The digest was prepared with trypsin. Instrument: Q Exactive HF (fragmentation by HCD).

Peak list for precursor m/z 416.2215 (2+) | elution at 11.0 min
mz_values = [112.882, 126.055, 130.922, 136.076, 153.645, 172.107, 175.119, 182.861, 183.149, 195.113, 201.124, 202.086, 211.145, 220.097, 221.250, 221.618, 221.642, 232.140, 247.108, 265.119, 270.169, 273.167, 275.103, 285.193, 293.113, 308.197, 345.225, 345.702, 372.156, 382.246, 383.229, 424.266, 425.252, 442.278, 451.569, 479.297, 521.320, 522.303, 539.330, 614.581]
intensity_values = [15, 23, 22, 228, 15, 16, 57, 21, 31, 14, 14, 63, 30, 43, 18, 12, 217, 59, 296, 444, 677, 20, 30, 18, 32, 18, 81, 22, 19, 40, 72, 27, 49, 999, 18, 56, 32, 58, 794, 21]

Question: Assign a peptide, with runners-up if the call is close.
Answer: EYPPLGR
Probability correct: 0.99

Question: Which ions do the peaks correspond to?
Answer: {"y4+": 442.278, "y5+": 539.330, "y5++": 270.169, "a2+": 265.119, "immonium Y": 136.076, "y4++": 221.642, "y3+": 345.225, "y2+": 232.140, "y5-NH3+": 522.303, "y1+": 175.119, "y4-NH3+": 425.252, "b2+": 293.113, "internal PL-CO": 183.149, "internal PL": 211.145, "b2-H2O+": 275.103, "y4-H2O+": 424.266, "b3-H2O+": 372.156, "internal PPL": 308.197, "internal PP": 195.113}

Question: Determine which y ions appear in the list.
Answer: y1, y2, y3, y4 and y5.

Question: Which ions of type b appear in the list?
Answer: b2.

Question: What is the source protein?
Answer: Elongation factor 1-alpha (TEF1, P02994), residues 415 to 421.